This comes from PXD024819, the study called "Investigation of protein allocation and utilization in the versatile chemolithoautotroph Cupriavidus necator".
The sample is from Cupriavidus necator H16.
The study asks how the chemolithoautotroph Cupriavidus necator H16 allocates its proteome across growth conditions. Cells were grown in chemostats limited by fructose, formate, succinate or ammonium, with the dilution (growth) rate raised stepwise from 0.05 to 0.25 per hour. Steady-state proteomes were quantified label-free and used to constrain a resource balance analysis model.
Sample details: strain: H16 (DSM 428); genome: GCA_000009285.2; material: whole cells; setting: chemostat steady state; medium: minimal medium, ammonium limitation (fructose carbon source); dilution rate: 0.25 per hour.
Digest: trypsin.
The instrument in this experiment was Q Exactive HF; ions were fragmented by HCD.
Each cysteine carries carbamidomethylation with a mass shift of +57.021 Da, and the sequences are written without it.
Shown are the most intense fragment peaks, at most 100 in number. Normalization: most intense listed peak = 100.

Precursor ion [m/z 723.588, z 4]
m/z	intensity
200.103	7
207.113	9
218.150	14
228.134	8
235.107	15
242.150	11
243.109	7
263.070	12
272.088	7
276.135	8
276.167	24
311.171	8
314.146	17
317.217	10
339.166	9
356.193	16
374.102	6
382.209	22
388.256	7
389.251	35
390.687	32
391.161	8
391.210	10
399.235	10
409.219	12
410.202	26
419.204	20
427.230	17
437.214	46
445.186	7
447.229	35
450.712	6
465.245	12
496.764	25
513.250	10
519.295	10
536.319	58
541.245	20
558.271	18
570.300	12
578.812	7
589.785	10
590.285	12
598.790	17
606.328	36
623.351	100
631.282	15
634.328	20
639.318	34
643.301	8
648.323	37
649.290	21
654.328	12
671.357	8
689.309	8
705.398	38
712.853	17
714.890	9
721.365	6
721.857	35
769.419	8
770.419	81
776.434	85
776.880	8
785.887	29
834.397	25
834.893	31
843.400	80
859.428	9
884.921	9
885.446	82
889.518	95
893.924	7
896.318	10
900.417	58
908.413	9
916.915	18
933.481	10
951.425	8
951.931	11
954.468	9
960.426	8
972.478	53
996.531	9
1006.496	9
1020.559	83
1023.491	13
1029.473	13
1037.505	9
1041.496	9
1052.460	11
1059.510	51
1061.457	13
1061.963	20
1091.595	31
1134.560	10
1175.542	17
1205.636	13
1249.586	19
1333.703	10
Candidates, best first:
* EGIHPN[Deamidated]YREVVFQDM[Oxidation]SSDFSFITR - 95%
Modifications: deamidation on N6 and oxidation on M15
Explained intensity: 52%
Source protein: Large ribosomal subunit protein bL31B (rpmE2, Q0K929)
Location: 3-26
Species: Cupriavidus necator
Observed mass: 2890.323 Da
Stretches of unproven order: E1-H4, P5-N6, Y7-V10, T23-R24
Ions assigned: 207.113 internal FS-CO, 235.107 internal FS, 263.070 internal DM[Oxidation], 276.135 internal FQ, 276.167 y2, 389.251 y3, 391.161 internal FQD, 409.219 a4, 419.204 b4-H2O, 437.214 b4, 519.295 y4-NH3, 536.319 y4, 589.785 b10-H2O++, 590.285 b10-H2O++ isotope, 598.790 b10++, 606.328 y5-NH3, 623.351 y5, 631.282 b6-H2O, 639.318 b11-H2O++, 648.323 b11++, 649.290 b6, 712.853 b12-H2O++, 721.857 b12++, 770.419 y6, 776.880 b13-H2O++, 785.887 b13++, 834.397 b14-H2O++, 834.893 b14-NH3++, 843.400 b14++, 885.446 y7, 916.915 b15++, 951.425 b8-NH3, 954.468 y8-H2O, 960.426 b16++, 972.478 y8, 1041.496 y9-H2O, 1052.460 b18-H2O++, 1059.510 y9, 1061.457 b18++, 1061.963 b18++ isotope